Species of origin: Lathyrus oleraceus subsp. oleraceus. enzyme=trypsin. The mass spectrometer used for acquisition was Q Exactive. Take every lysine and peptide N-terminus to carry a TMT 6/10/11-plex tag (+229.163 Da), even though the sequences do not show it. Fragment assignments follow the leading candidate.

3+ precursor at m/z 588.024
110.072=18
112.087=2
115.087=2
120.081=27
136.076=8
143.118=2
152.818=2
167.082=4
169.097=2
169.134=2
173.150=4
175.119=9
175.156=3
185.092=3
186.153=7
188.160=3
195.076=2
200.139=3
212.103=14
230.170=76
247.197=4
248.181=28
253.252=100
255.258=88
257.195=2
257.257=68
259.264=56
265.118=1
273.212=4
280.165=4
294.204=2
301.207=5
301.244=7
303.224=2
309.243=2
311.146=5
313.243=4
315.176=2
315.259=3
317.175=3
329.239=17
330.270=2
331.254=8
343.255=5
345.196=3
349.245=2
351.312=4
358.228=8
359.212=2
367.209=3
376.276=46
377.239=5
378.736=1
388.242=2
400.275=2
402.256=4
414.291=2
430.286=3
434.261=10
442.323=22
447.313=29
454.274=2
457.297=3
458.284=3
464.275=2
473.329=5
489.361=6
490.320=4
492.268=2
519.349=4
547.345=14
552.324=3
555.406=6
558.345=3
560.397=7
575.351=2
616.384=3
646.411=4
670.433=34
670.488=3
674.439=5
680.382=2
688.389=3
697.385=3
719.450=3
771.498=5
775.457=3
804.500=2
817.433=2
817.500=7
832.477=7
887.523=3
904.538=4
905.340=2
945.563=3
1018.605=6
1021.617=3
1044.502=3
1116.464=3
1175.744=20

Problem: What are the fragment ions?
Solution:
m/z 376.276: y1
m/z 447.313: y2
m/z 560.397: y3
m/z 674.439: y4
m/z 771.498: y5
m/z 945.563: y7
m/z 329.239: b1
m/z 442.323: b2
m/z 555.406: b3
m/z 670.433: b4
m/z 817.500: b5
m/z 904.538: b6
m/z 430.286: y2-NH3
m/z 464.275: y7-H2O++
m/z 301.244: a1
m/z 120.081: imm. F
m/z 230.170: tag ion

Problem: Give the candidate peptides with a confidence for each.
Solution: VLIDFSSPNIAK
ID confidence: 99%

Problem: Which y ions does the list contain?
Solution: y1, y2, y3, y4, y5 and y7.

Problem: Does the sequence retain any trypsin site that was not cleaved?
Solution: No.

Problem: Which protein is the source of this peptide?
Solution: arginine--tRNA ligase (KIW84_030766, A0A9D5AWN3, Pisum sativum), residues 134 to 145.

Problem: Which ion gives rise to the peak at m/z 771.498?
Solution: m/z 771.498 is labelled y5, which refers to the last 5 residues (PNIAK), charge 1+.